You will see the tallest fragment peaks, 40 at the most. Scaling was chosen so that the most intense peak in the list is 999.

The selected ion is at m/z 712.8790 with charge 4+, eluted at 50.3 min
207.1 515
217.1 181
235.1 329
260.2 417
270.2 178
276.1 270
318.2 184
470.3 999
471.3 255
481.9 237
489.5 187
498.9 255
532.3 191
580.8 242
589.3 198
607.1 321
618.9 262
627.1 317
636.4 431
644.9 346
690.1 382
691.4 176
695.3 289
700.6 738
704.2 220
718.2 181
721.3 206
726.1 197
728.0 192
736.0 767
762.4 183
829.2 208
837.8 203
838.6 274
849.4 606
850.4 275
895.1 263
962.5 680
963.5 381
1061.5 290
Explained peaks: 260.2 y2, 470.3 y4, 607.1 y5, 849.4 y7, 962.5 y8, 481.9 y8 2+, 1061.5 y9, 690.1 y12 2+, 695.3 y18 3+, 235.1 b2, 498.9 b9 2+, 636.4 b11 2+, 700.6 b12 2+, 736.0 b13 2+, 837.8 b15 2+, 589.3 y5-H2O, 718.2 y6-NH3, 217.1 b2-H2O, 691.4 b12-H2O 2+, 207.1 a2, 829.2 b15-NH3 2+ or b15-H2O 2+, 471.3 y4 isotope, 850.4 y7 isotope, 963.5 y8 isotope
Candidates:
#1 FSSGLHHETFQQAFGLVLNQHPILK	confident
Mods: none
Molecular formula: C132H198N36O35
Monoisotopic mass: 2847.4820 Da
Precursor error: +1.7 ppm
Intensity explained: 72%
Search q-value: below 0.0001
Taxon: Bacillus subtilis
Measured neutral mass: 2847.487 Da
Order taken from the database: F1-S2, S3-H7, E8-T9, F10-Q11, F14-G15, N19-Q20, P22-I23, L24-K25

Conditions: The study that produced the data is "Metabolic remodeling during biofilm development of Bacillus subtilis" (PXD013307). The origin of the sample is Bacillus subtilis subsp. subtilis NCIB 3610 = ATCC 6051 = DSM 10. Proteolytic enzyme: trypsin. MS2 fragmentation method: HCD. Fragments were measured at unit resolution, so match them within 0.5 m/z.